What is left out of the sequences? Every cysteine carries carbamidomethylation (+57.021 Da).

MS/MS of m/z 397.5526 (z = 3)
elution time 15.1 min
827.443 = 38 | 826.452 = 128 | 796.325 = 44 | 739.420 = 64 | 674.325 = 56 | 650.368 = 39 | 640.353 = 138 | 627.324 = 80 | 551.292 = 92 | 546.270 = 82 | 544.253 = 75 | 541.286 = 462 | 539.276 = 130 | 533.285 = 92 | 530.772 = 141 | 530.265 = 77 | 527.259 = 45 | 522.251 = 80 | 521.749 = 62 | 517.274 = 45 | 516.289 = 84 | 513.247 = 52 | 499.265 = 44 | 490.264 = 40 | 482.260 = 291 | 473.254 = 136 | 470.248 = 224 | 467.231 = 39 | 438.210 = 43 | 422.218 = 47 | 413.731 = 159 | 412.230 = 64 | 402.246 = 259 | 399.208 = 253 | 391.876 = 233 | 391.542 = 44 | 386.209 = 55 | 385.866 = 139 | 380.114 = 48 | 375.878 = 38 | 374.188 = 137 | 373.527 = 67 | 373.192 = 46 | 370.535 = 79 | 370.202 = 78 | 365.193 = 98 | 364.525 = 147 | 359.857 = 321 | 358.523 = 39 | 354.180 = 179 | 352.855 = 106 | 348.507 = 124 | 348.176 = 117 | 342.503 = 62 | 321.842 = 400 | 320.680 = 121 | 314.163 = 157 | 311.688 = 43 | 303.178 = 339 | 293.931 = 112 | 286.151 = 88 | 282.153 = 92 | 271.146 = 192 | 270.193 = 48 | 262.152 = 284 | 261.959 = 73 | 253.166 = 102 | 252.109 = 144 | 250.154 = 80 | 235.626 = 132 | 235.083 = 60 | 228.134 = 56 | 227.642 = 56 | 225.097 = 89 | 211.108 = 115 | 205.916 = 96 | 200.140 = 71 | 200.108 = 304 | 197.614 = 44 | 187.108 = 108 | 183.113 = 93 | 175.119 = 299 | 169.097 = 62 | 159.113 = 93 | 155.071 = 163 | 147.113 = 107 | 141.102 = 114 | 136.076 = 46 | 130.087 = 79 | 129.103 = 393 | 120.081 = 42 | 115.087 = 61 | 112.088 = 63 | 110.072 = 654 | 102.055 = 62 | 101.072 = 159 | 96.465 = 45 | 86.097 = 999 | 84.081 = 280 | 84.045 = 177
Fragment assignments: y1 +R (175.119), y2 +S (262.152), y3 +H (399.208), y3^2 (200.108), y4 +A (470.248), y4^2 (235.626), y5 +A (541.286), y5^2 (271.146), y6 +V (640.353), y6^2 (320.680), y7 +V (739.420), y8 +S (826.452), y8^2 (413.731), y9^2 +H (482.260), y9^3 (321.842), y10^2 +N (539.276), y10^3 (359.857), b2 +IN (228.134), b3 +H (365.193), b5 +SV (551.292), b6 +V (650.368), y9-18^2 (473.254), y10-17^2 (530.772), b2-17 (211.108), b5-18 (533.285), a2 (200.140), p-17^3 (391.876), int SV-28 (159.113), int SV-18 (169.097), int SV (187.108), int HS (225.097), int NH (252.109), int NHSV (438.210), immonium L/I (86.097), immonium H (110.072), immonium R-17 (112.088)
Ranked matches:
  INHSVVAAHSR | 99%
PTMs: none | Formula: C50H83N19O15 | Monoisotopic mass: 1189.6316 Da | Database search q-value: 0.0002

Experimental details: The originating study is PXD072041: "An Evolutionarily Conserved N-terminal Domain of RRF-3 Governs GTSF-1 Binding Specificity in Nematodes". The study covers Caenorhabditis briggsae and Pristionchus pacificus. Enzyme used for proteolysis: trypsin. Fragmentation by HCD; spectra measured on Q Exactive Plus.